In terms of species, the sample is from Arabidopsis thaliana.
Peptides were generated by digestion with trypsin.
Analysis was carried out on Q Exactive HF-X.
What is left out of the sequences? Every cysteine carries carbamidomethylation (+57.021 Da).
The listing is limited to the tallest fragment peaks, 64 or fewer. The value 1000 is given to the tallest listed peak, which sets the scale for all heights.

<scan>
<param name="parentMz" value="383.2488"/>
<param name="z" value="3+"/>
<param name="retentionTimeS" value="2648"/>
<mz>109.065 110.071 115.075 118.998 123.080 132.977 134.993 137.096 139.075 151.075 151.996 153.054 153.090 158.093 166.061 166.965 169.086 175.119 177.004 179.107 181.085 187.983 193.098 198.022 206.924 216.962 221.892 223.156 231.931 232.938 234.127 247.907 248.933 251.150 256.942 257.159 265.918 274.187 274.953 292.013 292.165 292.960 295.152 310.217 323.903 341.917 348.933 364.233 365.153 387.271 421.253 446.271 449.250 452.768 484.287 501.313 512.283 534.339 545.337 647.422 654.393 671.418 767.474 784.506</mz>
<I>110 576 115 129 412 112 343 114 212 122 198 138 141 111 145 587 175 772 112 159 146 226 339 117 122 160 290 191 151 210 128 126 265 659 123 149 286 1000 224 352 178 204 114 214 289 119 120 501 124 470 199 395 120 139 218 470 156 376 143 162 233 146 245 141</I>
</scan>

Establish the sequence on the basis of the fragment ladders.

Precursor record: m/z 383.2488 | charge 3+ | neutral mass 1146.725 Da.

y ladder from the C-terminus, baseline water + proton = 19.018:
y1 175.119: +156.101 = R
y2 274.187: +99.068 = V
y3 387.271: +113.084 = L/I
y4 501.313: +114.042 = N
y6 671.418: +170.105 = a gap that may be A + V, or G + L/I (this step gives no order)
y7 784.506: +113.088 = L/I
From the last y ion up to MH+: 363.23 = a gap, left open

b series, reading in from the N-terminus, initial value a proton (1.007):
b 364.233: +363.226 = a gap, left open
b 534.339: +170.106 = a gap that may be A + V, or G + L/I (this step gives no order)
b 647.422: +113.083 = L/I

The complement of y 671.418 lies 57.02 from b 534.339: G

Combined: (363.226 Da)LGLNLVR. These steps give only the mass of each gap. Mass does not tell L from I, so L stands for either.

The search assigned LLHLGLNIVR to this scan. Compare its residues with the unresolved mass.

- LLH: calculated 363.227, observed 363.226
Total: 1146.724 Da calculated, 1146.725 Da from the precursor.

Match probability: 98%
Ions assigned: Imm-H = 110.071 | y1-NH3+ = 158.093 | y1+ = 175.119 | y2-NH3+ = 257.159 | y2+ = 274.187 | b3+ = 364.233 | y3+ = 387.271 | int LHLG = 421.253 | y8-NH3++ = 452.768 | y4-NH3+ = 484.287 | y4+ = 501.313 | b5+ = 534.339 | b6+ = 647.422 | y6-NH3+ = 654.393 | y6+ = 671.418 | y7-NH3+ = 767.474 | y7+ = 784.506